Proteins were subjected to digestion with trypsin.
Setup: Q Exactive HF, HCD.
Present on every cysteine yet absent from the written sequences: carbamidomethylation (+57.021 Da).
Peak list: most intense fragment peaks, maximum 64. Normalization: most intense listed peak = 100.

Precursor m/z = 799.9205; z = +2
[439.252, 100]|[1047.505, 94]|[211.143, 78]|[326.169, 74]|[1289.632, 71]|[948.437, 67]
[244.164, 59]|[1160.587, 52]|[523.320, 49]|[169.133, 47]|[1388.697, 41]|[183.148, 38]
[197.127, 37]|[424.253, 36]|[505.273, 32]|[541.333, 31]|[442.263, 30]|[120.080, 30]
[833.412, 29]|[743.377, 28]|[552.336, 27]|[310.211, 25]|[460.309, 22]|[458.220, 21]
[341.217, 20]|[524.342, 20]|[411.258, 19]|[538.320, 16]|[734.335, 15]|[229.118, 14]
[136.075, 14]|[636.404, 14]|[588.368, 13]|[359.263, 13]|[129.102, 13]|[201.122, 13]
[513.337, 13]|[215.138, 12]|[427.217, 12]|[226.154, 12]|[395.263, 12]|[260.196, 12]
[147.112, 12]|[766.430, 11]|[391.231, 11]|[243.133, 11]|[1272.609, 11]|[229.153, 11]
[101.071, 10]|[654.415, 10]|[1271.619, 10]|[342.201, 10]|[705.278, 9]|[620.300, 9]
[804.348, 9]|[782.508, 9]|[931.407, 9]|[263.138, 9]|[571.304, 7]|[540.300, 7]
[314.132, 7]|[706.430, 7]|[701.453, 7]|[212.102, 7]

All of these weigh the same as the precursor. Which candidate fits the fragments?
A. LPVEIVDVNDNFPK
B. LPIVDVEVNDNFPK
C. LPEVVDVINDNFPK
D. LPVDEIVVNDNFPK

(A)

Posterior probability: 0.99
Fragment assignments: b4 (439.252), y9 (1047.505), b2 (211.143), internal PVE (326.169), y11 (1289.632), y8 (948.437), y2 (244.164), y10 (1160.587), internal PV-CO (169.133), y12 (1388.697), a2 (183.148), internal PV (197.127), y4 (505.273), imm(F) (120.080), y7 (833.412), y13++ (743.377), b5 (552.336), b3 (310.211), a5 (524.342), a4 (411.258), internal PVEIV (538.320), internal VE (229.118), y1-H2O (129.102), internal VE-CO (201.122), internal EI-CO (215.138), y2-H2O (226.154), y1 (147.112), b7 (766.430), y3 (391.231), internal EI (243.133), y11-NH3 (1272.609), y11-H2O (1271.619), internal VEI (342.201), y5 (620.300), y8-NH3 (931.407)